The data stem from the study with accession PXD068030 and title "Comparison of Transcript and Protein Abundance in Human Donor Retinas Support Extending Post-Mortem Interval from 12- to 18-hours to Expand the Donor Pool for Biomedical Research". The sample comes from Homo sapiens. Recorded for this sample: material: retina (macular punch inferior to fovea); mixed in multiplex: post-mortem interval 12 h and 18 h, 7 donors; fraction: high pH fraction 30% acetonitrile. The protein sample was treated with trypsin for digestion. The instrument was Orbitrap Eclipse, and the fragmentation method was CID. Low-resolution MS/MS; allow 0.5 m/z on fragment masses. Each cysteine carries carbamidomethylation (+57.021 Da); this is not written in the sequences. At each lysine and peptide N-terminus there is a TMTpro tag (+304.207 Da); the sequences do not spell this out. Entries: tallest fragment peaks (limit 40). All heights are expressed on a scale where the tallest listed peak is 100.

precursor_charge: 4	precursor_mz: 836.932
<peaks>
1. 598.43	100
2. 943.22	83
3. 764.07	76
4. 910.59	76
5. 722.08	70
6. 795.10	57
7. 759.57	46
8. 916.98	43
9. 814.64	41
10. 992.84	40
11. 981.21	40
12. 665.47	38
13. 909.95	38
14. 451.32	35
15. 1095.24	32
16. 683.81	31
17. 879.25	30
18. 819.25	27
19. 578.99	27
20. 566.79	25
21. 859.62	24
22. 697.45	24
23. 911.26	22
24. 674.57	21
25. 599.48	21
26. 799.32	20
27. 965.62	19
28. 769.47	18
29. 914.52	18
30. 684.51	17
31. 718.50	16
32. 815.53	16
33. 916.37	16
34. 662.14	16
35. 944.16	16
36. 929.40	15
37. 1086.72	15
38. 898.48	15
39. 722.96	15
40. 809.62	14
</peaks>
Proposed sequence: TEAYEYAQSLGAETCPLPSFQVFK [99%]
Elemental formula: C140[13C]14H232N30[15N]4O46S
Share of listed intensity explained: 52%
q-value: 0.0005
Protein: Protein transport protein Sec16A (SEC16A, O15027)
Species: Homo sapiens
Observed mass: 3343.699 Da
What each peak is: y1+ at 451.32 | y7++ at 578.99 | y2+ at 598.43 | y2+ isotope at 599.48 | y3+ at 697.45 | y10++ at 764.07 | b4+ at 769.47 | b12++ at 795.10 | y11++ at 814.64 | b13++ at 859.62 | y12++ at 879.25 | b5+ at 898.48 | b14++ at 909.95 | y13++ at 914.52 | y14++ at 943.22 | b15-H2O++ at 981.21 | b17++ at 1095.24